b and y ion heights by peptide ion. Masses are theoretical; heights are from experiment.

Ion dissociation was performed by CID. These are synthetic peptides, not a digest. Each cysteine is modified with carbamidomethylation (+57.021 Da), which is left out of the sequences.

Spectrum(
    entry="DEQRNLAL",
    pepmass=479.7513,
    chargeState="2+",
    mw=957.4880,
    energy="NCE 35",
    masses=[203.139, 245.077, 357.716, 378.685, 414.204, 430.266, 529.237, 586.367, 643.279, 714.426, 756.363, 827.401],
    heights=[11, 3, 1, 16, 100, 1, 3, 3, 2, 6, 28, 34],
    assignment=["y2", "b2", "y6^2", "b6^2", "b7^2", "y4", "b4", "y5", "b5", "y6", "b6", "b7"]
)

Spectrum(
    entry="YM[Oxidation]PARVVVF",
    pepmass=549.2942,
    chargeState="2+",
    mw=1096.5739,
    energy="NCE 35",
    masses=[166.086, 265.155, 311.106, 367.686, 394.245, 417.221, 466.755, 467.763, 479.196, 619.393, 635.297, 734.365, 787.482, 833.434, 932.502],
    heights=[4, 9, 32, 2, 2, 16, 49, 12, 1, 1, 2, 4, 100, 19, 8],
    assignment=["y1", "y2", "b2", "b6^2", "y7^2", "b7^2", "b8^2", "y8^2", "b4", "y5", "b5", "b6", "y7", "b7", "b8"]
)

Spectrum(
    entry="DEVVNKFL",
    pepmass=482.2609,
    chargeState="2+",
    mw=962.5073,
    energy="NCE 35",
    masses=[245.077, 261.158, 279.170, 343.179, 344.145, 360.226, 407.265, 416.714, 424.747, 443.214, 521.308, 557.257, 620.377, 685.352, 719.445, 832.420],
    heights=[59, 2, 24, 3, 42, 7, 13, 29, 10, 27, 34, 6, 81, 32, 61, 100],
    assignment=["b2", "y4^2", "y2", "b6^2", "b3", "y6^2", "y3", "b7^2", "y7^2", "b4", "y4", "b5", "y5", "b6", "y6", "b7"]
)

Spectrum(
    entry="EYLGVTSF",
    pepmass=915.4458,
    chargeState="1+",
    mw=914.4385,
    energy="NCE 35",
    masses=[293.113, 354.166, 406.197, 453.234, 463.219, 510.256, 562.287, 623.340, 663.335, 750.367, 786.403],
    heights=[4, 13, 14, 5, 10, 31, 92, 66, 57, 100, 5],
    assignment=["b2", "y3", "b3", "y4", "b4", "y5", "b5", "y6", "b6", "b7", "y7"]
)

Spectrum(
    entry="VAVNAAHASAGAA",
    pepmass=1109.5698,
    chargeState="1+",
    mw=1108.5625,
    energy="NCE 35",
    masses=[584.279, 655.316, 663.357, 726.353, 734.394, 821.426, 840.396, 892.464, 939.464, 949.485, 1020.522],
    heights=[15, 4, 28, 2, 51, 26, 7, 30, 8, 30, 100],
    assignment=["y7", "y8", "b7", "y9", "b8", "b9", "y10", "b10", "y11", "b11", "b12"]
)

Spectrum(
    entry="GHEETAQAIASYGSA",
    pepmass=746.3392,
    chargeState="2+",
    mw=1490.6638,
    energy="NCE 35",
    masses=[234.108, 377.162, 397.172, 412.680, 453.173, 469.222, 484.204, 504.741, 548.257, 554.221, 555.241, 625.258, 629.789, 658.299, 668.325, 701.815, 717.828, 753.316, 824.353, 867.421, 937.437, 938.458, 1008.474, 1039.505, 1095.506, 1258.570, 1315.591],
    heights=[2, 2, 10, 1, 3, 2, 20, 2, 16, 3, 47, 10, 5, 14, 16, 31, 2, 6, 22, 7, 100, 46, 48, 2, 19, 7, 3],
    assignment=["y3", "b7^2", "y4", "b8^2", "b4", "b9^2", "y5", "b10^2", "b11^2", "b5", "y6", "b6", "b12^2", "b13^2", "y7", "b14^2", "y14^2", "b7", "b8", "y9", "b9", "y10", "b10", "y11", "b11", "b12", "b13"]
)

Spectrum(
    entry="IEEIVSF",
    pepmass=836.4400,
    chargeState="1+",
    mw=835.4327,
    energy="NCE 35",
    masses=[243.134, 253.118, 352.187, 372.177, 465.271, 485.261, 584.329, 594.313, 671.361],
    heights=[4, 1, 2, 29, 4, 36, 100, 5, 47],
    assignment=["b2", "y2", "y3", "b3", "y4", "b4", "b5", "y5", "b6"]
)

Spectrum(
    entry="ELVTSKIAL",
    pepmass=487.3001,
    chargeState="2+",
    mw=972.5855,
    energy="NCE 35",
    masses=[203.139, 243.134, 316.223, 342.202, 366.237, 386.234, 421.753, 422.779, 443.250, 444.318, 530.282, 531.350, 632.398, 658.377, 731.466, 771.461, 842.498, 844.550],
    heights=[22, 33, 4, 10, 14, 3, 100, 25, 13, 25, 3, 31, 53, 3, 25, 8, 30, 2],
    assignment=["y2", "b2", "y3", "b3", "y7^2", "b7^2", "b8^2", "y8^2", "b4", "y4", "b5", "y5", "y6", "b6", "y7", "b7", "b8", "y8"]
)

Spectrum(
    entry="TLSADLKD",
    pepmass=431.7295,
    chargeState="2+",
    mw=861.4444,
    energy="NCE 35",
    masses=[134.045, 215.139, 262.140, 302.171, 365.211, 375.224, 488.235, 490.251, 561.288, 601.319, 648.320, 729.414],
    heights=[1, 34, 2, 3, 5, 10, 5, 3, 5, 2, 100, 5],
    assignment=["y1", "b2", "y2", "b3", "b7^2", "y3", "b5", "y4", "y5", "b6", "y6", "b7"]
)